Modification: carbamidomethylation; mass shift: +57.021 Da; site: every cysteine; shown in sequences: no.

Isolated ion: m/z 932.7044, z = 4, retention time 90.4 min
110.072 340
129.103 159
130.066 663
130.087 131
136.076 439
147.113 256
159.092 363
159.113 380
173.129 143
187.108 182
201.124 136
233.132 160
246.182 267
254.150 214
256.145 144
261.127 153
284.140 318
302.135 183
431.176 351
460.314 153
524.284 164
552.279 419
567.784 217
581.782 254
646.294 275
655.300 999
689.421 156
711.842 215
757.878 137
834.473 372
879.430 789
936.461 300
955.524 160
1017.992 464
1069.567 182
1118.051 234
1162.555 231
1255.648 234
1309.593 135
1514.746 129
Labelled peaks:
| m/z | ion |
|---|---|
| 147.113 | y1 |
| 246.182 | y2 |
| 460.314 | y4 |
| 689.421 | y6 |
| 955.524 | y8 |
| 1069.567 | y9 |
| 1255.648 | y10 |
| 1514.746 | y12 |
| 757.878 | y12^2+ |
| 936.461 | y16^2+ |
| 1017.992 | y17^2+ |
| 1118.051 | y19^2+ |
| 187.108 | b2 |
| 302.135 | b3 |
| 552.279 | b5 |
| 879.430 | b8 |
| 1162.555 | b10 |
| 581.782 | b10^2+ |
| 1309.593 | b11 |
| 655.300 | b11^2+ |
| 711.842 | b12^2+ |
| 129.103 | y1-H2O |
| 130.087 | y1-NH3 |
| 646.294 | b11-H2O^2+ |
| 159.113 | a2 |
| 524.284 | a5 |
| 173.129 | internal SL-CO |
| 201.124 | internal SL |
| 233.132 | internal M(ox)L-CO |
| 256.145 | internal PW-CO |
| 261.127 | internal M(ox)L |
| 284.140 | internal PW |
| 431.176 | internal PWM(ox) |
| 110.072 | imm H |
| 136.076 | imm Y |
| 159.092 | imm W |
ID: SVDLHPTEPWM(ox)LASLYNGSVCVWNHETQTLVK
Confidence in the match: 0.99
Modified residues: oxidation on M11
Molecular formula: C166H251N43O51S2
Precursor mass error: +2.0 ppm
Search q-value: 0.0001
Protein's organism: Homo sapiens
Residues whose order the peaks leave open: S1-V2, L4-H5, P6-E8, P9-W10, S14-L15, N17-V20, C21-V22, H25-E26, T27-Q28, T29-L30

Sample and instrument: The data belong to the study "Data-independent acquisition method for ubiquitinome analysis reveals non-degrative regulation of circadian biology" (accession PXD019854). The sample was taken from Homo sapiens. The sample: strain: U2OS; material: cells; treatment: MG132 (proteasome inhibitor); dose: 10 µM; time: 4 h; medium: DMEM with 10% fetal bovine serum; extract: diGly (K-ε-GG) antibody enrichment; fraction: pool P1. Proteins were proteolysed with trypsin. Instrument and fragmentation method: Q Exactive, HCD.